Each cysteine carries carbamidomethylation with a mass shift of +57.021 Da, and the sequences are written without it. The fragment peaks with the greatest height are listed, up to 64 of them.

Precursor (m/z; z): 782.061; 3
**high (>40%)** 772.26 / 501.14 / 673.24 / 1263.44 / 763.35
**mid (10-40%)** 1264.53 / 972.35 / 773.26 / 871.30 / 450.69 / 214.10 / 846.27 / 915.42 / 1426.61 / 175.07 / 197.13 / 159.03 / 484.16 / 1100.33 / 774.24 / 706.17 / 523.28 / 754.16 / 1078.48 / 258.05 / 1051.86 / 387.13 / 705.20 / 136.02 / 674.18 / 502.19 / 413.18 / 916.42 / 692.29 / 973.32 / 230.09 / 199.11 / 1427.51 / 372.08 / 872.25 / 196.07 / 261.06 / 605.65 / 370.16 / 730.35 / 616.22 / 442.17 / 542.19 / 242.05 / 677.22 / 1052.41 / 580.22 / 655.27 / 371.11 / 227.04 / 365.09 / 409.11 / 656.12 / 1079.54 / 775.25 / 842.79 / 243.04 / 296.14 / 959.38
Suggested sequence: QLANLGIAHYYQTVVGDNPDR
Reliability: 99%
PTMs: none
Molecular formula: C103H158N30O33
Bond coverage: 12 of 20
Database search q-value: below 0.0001
Source protein: CinA-like protein (Tery_2662, Q111G9)
Location: 28-48
Organism: Trichodesmium erythraeum
Measured neutral mass: 2343.161 Da
Stretches of unproven order: Q1-L2, A3-N4, L5-H9, Y11-Q12, P19-D20
Matched peaks: 772.26 (y7+), 501.14 (y4+), 673.24 (y6+), 1263.44 (y11+), 763.35 (b8-H2O+), 1264.53 (y11+ iso1), 972.35 (y9+), 773.26 (y7+ iso1), 871.30 (y8+), 214.10 (a2+), 1426.61 (y12+), 175.07 (y1+), 484.16 (y4-NH3+), 523.28 (b5-NH3+), 754.16 (y7-H2O+), 1051.86 (y19++), 387.13 (y3+), 136.02 (immonium Y), 674.18 (y6+ iso1), 502.19 (y4+ iso1), 692.29 (b7-H2O+), 973.32 (y9+ iso1), 1427.51 (y12+ iso1), 872.25 (y8+ iso1), 616.22 (y5+), 242.05 (b2+), 580.22 (b6-NH3+), 655.27 (y6-H2O+), 409.11 (b4-H2O+), 296.14 (b3-NH3+), 959.38 (y17++)

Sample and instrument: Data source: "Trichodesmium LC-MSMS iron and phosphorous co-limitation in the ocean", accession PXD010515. Material from Trichodesmium erythraeum IMS101 was analysed. Recorded for this sample: strain: IMS101. The peptides result from digestion with trypsin. Spectra from Orbitrap Fusion. Fragments were measured at unit resolution, so match them within 0.5 m/z.